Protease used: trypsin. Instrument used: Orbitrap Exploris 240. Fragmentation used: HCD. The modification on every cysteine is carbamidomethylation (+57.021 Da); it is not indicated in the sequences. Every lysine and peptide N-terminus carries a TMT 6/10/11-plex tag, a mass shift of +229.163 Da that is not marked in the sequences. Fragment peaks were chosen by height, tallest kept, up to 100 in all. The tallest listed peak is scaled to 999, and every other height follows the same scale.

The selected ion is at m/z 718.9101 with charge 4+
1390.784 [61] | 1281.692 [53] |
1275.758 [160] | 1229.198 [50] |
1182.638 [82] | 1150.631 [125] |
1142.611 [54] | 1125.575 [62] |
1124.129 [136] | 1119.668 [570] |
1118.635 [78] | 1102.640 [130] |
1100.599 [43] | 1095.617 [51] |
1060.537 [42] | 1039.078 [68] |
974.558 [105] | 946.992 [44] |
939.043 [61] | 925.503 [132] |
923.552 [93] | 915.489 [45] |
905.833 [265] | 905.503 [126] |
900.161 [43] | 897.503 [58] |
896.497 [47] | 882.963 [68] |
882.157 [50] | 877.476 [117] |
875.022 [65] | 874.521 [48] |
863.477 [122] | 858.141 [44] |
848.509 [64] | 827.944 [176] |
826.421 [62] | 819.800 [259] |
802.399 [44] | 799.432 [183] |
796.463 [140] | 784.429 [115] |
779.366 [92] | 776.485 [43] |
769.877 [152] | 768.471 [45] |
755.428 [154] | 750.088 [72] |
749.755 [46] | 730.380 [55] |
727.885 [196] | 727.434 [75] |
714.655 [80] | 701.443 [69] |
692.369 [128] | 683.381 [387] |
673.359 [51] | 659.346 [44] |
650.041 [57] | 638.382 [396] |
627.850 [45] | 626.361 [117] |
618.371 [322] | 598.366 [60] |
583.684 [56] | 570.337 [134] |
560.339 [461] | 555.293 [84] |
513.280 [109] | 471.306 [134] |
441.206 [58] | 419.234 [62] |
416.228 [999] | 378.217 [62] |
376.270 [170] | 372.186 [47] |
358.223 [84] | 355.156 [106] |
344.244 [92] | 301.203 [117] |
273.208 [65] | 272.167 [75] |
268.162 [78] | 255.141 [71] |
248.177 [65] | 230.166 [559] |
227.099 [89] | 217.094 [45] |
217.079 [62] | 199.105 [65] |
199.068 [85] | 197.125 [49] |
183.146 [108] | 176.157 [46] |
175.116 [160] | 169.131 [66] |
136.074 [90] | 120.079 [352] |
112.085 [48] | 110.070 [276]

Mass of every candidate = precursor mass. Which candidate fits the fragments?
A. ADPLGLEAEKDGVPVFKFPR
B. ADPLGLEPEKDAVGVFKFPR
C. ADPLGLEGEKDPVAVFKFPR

A

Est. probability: 0.99
Peak annotations: y1 at 175.116, y2 at 272.167, y3 at 419.234, y4 at 776.485, y5 at 923.552, y7 at 1119.668, y7++ at 560.339, y9 at 1275.758, y9++ at 638.382, y10 at 1390.784, y11++ at 874.521, y12++ at 939.043, y13++ at 974.558, y13+++ at 650.041, y14++ at 1039.078, y15++ at 1095.617, y16++ at 1124.129, y16+++ at 749.755, y18++ at 1229.198, y18+++ at 819.800, y19+++ at 858.141, b1 at 301.203, b2 at 416.228, b3 at 513.280, b4 at 626.361, b5 at 683.381, b6 at 796.463, b7 at 925.503, b9 at 1125.575, b11++ at 799.432, b12++ at 827.944, b13++ at 877.476, y2-NH3 at 255.141, y7-NH3 at 1102.640, a1 at 273.208, a4 at 598.366, a6 at 768.471, precursor-NH3++++ at 714.655, internal-VP-CO at 169.131, internal-VP at 197.125, internal-PLG at 268.162, internal-EKDG at 659.346, internal-AEKD at 673.359, internal-PVFK at 701.443, internal-PVFKF at 848.509, immonium R-NH3 at 112.085, immonium F at 120.079, cleaved tag at 230.166, y16+++ M+1 at 750.088, y11++ M+1 at 875.022